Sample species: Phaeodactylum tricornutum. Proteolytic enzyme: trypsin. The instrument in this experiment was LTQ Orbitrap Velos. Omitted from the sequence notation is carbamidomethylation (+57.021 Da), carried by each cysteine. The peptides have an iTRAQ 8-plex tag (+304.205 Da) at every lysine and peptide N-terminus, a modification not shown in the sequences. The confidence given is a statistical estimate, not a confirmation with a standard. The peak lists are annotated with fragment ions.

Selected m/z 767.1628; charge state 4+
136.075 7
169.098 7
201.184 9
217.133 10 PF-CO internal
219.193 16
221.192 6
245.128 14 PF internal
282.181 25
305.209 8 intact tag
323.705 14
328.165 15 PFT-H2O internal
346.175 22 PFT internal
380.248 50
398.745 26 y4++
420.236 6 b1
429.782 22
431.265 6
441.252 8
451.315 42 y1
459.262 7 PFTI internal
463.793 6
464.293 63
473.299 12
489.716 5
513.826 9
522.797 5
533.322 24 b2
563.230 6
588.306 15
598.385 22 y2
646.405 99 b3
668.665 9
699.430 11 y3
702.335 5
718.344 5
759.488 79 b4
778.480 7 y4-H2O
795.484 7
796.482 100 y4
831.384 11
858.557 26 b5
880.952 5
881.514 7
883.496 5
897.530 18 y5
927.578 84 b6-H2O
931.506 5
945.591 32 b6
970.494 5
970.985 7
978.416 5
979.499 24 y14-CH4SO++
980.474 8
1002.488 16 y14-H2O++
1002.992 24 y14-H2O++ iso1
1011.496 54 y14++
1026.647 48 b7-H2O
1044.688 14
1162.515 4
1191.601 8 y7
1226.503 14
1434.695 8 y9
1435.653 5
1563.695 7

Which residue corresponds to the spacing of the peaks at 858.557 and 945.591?
A difference of 87.034 is observed; it matches serine (S), residue mass 87.032.

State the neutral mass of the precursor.
In daltons, 3064.622, from (m/z − 1.00728) × 4.

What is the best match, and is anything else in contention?
DILLVSVPFTIENEM[+15.9949]M[+15.9949]TPTFK - 0.99

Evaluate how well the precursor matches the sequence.
m/z calculated: 767.1654. Resulting error: -3.4 ppm.

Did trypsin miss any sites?
None.

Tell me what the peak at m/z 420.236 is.
m/z 420.236 is labelled b1, which refers to the first residue (D), charge 1+.